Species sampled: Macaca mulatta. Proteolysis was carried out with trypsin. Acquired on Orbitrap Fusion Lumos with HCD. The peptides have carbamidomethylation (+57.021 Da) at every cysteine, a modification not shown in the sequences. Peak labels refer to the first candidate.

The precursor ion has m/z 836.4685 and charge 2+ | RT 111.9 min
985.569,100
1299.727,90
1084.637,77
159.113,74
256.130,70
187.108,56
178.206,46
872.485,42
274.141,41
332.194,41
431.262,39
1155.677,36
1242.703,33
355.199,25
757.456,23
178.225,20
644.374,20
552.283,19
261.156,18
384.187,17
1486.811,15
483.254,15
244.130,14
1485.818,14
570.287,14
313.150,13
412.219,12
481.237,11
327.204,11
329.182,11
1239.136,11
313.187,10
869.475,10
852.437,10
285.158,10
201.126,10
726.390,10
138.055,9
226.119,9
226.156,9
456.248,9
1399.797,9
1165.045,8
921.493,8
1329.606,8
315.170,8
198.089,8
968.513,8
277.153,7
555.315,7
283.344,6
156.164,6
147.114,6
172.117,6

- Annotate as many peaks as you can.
  y1 +K (147.11), y2 +N (261.16), y3 +A (332.19), y4 +V (431.26), y6 +NV (644.37), y7 +L (757.46), y8 +D (872.49), y9 +L (985.57), y10 +V (1084.64), y11 +A (1155.68), y12 +S (1242.70), y13 +G (1299.73), y15 +SV (1485.82), b2 +SV (187.11), b3 +S (274.14), y2-NH3 (244.13), y3-NH3 (315.17), b3-H2O (256.13), b4-H2O (355.20), b5-H2O (412.22), b7-H2O (570.29), a2 (159.11), int(VAN) (285.16), int(NVV) (313.19), int(LNV) (327.20), int(LDLN) (456.25), y15 isotope (1486.81)

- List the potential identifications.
  SVSVGSAVLDLNVVANK
Match confidence: 99%
Close rivals: -